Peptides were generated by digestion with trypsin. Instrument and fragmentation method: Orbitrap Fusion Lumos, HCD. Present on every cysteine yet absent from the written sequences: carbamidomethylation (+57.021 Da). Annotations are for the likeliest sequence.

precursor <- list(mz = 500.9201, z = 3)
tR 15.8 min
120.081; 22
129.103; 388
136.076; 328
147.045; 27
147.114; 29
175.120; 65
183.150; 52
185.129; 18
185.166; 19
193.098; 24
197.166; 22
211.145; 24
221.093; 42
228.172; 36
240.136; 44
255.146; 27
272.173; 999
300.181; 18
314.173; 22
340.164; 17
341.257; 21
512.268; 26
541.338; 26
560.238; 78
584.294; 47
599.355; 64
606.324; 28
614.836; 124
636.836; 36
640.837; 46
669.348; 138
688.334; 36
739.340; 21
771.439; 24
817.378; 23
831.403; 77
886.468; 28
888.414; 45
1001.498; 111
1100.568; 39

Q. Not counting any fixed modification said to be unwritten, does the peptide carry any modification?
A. The answer is no.

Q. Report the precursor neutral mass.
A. It is 1499.738 Da, since (m/z − 1.00728) × 3 gives that value.

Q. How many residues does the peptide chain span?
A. The peptide is 14 residues long.

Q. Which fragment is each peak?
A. 147.11: y1 | 599.36: y5 | 300.18: y5++ | 771.44: y7 | 886.47: y8 | 512.27: y9++ | 584.29: y11++ | 640.84: y12++ | 669.35: y13++ | 221.09: b2 | 129.10: y1-H2O | 193.10: a2 | 340.16: int PNQ | 136.08: Y immonium

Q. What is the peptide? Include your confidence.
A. {"YGLGSHDTAPNQIK": "near certain, 99%"}

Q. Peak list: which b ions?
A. b2.

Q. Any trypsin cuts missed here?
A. None were missed.